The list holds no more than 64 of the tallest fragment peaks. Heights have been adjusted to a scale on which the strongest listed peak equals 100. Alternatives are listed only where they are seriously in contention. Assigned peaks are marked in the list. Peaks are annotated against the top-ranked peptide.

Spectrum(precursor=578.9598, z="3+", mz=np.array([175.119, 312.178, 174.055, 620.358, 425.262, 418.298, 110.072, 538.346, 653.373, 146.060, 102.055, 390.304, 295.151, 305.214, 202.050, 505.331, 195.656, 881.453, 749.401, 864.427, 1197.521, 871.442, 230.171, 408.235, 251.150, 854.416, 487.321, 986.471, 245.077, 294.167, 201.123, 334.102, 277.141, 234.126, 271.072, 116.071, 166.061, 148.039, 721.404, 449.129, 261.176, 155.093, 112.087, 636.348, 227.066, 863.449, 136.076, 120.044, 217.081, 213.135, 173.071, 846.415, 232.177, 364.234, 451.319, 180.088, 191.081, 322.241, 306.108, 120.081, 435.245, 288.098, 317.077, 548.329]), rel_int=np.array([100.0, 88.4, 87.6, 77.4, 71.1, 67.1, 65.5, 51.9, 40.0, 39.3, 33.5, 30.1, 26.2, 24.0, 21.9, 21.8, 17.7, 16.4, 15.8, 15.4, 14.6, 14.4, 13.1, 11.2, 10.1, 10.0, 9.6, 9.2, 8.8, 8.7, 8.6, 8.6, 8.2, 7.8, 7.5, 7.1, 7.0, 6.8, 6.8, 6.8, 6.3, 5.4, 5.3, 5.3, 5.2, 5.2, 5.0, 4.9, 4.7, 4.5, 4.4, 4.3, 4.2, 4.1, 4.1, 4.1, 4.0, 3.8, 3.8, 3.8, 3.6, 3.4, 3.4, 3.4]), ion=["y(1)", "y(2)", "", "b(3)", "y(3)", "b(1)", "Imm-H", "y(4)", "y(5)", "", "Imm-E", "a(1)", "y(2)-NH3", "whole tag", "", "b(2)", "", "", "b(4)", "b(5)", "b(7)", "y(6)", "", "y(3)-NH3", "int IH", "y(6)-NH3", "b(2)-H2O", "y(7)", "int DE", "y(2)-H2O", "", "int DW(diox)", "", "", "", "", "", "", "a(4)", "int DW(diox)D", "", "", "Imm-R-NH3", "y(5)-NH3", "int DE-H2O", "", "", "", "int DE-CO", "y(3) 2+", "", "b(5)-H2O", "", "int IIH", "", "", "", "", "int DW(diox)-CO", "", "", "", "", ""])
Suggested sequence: (tmtpro)-ISDEDW(diox)DIIHR, 90%
PTMs: a TMTpro tag on the N-terminus and dioxidation on W6; Precursor mass error: +1.8 ppm; Explained intensity: 74%; Precursor neutral mass: 1733.858 Da; Order taken from the database: none

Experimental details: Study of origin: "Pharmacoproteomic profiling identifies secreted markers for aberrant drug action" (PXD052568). The sample originates from Homo sapiens. Sample conditions: strain: HepaRG. The protease used was trypsin.